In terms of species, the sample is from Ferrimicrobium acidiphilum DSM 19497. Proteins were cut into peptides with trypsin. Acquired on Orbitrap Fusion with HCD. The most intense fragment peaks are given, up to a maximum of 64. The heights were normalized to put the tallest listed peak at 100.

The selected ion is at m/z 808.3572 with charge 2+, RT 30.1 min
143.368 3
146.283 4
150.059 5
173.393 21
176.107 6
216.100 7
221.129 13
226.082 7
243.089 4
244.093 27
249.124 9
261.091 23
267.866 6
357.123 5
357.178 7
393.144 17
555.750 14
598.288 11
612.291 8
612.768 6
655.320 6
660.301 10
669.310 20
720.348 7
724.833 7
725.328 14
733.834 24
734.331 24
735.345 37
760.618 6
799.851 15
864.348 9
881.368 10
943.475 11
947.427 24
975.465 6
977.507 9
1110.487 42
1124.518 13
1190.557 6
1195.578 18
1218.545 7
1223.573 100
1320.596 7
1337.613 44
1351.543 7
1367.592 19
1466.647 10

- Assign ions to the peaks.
  150.059  y1 +M
393.144  y3 +NE
881.368  y7
1124.518  y9 +SR
1367.592  y11 +DQ
249.124  b2 +FT
735.345  b6
947.427  b8 +PD
1110.487  b9 +Y
555.750  b9^2
1223.573  b10 +I
612.291  b10^2
1337.613  b11 +N
669.310  b11^2
1466.647  b12 +E
733.834  b12^2
261.091  y2-18
864.348  y7-17
1320.596  b11-17
660.301  b11-18^2
724.833  b12-18^2
725.328  b12-17^2
221.129  a2
1195.578  a10
799.851  prec-17^2
216.100  int. QS
244.093  int. DQ
357.178  int. INE
734.331  b12^2 M+1

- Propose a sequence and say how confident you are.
  FTDQSRPDYINEM
How sure: very strong

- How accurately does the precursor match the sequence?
  The calculated m/z is 808.3565, so the error is +0.9 ppm.

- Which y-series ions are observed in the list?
  y1, y3, y7, y9 and y11.

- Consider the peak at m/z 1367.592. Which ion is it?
  The ion y11 accounts for m/z 1367.592: the last 11 residues (DQSRPDYINEM), charge 1+.